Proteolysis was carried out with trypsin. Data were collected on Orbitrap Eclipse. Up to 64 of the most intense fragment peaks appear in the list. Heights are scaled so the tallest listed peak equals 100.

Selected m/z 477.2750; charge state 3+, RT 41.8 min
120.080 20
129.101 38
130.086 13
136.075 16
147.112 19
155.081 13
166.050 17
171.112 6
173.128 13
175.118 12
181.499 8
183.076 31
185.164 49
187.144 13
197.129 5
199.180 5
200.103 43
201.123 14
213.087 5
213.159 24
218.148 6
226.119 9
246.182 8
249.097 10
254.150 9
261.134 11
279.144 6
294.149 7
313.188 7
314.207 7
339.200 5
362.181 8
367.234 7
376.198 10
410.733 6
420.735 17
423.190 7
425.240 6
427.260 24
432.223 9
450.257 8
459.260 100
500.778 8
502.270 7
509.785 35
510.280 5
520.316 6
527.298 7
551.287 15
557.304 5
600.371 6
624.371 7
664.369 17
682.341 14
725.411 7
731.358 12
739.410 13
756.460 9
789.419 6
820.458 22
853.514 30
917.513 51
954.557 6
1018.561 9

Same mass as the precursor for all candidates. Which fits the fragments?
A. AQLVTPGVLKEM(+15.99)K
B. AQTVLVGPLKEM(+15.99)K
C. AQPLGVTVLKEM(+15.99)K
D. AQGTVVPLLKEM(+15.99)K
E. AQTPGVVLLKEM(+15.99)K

Option A. b and y ions matched in the spectrum: 13 for A, 8 for B, 6 for C, 6 for D and 6 for E.

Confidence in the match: 0.99
Annotated peaks: [(129.101, "y1-H2O"), (130.086, "y1-NH3"), (147.112, "y1"), (155.081, "int. PG"), (173.128, "int. VT-CO"), (183.076, "b2-NH3"), (185.164, "int. LV-CO"), (200.103, "b2"), (201.123, "int. VT"), (213.159, "int. LV"), (254.150, "int. PGV"), (294.149, "y2"), (313.188, "b3"), (314.207, "int. LVT"), (367.234, "int. PGVL"), (410.733, "y7(2+)"), (423.190, "y3"), (427.260, "y8-CH4SO(2+)"), (450.257, "y8-H2O(2+)"), (459.260, "y8(2+)"), (500.778, "y9-H2O(2+)"), (509.785, "y9(2+)"), (551.287, "y4"), (600.371, "y5-CH4SO"), (624.371, "int. PGVLKE"), (664.369, "y5"), (756.460, "y7-CH4SO"), (820.458, "y7"), (853.514, "y8-CH4SO"), (917.513, "y8"), (954.557, "y9-CH4SO"), (1018.561, "y9")]